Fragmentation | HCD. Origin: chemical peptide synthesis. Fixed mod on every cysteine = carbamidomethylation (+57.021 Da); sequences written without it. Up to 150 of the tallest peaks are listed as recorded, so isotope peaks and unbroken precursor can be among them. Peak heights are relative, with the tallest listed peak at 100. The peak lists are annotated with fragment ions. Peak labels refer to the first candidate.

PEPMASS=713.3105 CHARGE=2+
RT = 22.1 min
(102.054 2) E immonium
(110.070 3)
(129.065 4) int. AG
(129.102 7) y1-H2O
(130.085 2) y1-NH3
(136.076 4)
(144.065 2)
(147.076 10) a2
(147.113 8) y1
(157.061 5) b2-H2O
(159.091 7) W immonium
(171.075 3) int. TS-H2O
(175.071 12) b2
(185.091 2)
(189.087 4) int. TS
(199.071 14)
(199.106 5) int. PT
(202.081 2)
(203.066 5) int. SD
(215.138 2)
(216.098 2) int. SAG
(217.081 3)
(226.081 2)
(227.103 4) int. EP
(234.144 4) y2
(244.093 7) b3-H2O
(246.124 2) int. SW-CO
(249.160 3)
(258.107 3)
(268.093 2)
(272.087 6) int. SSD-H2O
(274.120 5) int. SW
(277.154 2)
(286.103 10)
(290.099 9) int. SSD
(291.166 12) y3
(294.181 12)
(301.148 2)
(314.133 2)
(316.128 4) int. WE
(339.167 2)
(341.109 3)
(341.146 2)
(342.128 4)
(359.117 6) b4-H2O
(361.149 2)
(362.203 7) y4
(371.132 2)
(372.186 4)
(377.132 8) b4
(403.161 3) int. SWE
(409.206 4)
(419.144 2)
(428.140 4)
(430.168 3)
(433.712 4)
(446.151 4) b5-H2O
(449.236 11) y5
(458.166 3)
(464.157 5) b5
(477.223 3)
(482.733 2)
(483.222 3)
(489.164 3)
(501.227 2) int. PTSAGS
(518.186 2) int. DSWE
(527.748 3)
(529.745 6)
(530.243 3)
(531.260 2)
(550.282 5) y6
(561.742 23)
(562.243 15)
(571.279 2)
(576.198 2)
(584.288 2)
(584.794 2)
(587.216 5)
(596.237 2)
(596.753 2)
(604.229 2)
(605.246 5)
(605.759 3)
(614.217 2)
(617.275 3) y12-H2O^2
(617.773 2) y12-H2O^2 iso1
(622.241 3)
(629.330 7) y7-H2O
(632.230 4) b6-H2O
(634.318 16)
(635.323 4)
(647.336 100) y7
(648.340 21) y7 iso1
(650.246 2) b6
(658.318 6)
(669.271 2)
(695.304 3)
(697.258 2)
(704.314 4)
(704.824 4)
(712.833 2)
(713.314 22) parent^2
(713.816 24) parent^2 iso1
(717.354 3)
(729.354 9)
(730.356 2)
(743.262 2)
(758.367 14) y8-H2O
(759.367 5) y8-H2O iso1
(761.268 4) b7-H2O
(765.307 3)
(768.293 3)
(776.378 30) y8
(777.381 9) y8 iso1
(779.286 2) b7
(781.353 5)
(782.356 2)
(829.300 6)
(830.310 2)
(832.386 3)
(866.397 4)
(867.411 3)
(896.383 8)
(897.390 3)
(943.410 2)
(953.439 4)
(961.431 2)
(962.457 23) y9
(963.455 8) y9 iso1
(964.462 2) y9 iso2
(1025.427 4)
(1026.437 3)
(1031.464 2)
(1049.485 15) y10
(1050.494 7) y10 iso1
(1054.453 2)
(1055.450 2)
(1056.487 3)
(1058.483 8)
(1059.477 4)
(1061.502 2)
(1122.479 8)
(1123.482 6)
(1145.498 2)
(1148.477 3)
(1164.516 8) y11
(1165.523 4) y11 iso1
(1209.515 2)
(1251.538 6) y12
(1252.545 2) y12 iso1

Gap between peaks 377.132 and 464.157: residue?
The difference is 87.025, which corresponds to serine (S), residue mass 87.032.

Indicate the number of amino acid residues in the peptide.
14 residues in total.

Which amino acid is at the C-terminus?
Lysine (K)

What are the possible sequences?
- SSSDSWEPTSAGSK [almost certain, 99%]

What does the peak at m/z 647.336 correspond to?
Ion: y7. m/z: 647.336. Corresponds to the last 7 residues (PTSAGSK), charge 1+.